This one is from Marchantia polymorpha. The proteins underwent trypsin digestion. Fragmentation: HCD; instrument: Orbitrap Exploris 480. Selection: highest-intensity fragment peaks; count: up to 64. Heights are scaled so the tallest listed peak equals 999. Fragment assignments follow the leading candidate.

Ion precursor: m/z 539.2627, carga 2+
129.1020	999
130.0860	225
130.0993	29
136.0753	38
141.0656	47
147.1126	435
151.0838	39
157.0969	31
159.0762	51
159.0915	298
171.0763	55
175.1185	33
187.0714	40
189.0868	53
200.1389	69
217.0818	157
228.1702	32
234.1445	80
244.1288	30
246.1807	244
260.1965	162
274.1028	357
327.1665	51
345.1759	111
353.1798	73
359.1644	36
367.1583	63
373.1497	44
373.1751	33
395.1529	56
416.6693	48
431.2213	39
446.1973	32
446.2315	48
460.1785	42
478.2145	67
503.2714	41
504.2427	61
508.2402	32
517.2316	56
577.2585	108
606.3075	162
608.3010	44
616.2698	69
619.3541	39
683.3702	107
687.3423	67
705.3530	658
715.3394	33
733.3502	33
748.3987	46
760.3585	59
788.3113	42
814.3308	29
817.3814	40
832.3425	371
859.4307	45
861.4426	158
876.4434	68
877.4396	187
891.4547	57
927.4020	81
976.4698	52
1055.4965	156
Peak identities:
129.1020 → y1-H2O
130.0860 → y1-NH3
147.1126 → y1
157.0969 → internal-GV
189.0868 → a2
217.0818 → b2
228.1702 → y2-H2O
246.1807 → y2
274.1028 → b3
345.1759 → a4
353.1798 → y6^2+
373.1751 → b4
431.2213 → y8^2+
460.1785 → internal-PPQD[Cation:Na]
608.3010 → y5
687.3423 → y6-H2O
705.3530 → y6
814.3308 → b8-H2O
832.3425 → b8
861.4426 → y8
976.4698 → y9
Top candidate: TDGVPPQDVK + a sodium ion in place of a proton (+21.982 Da) (site open) [90%]
Precursor neutral mass: 1076.511 Da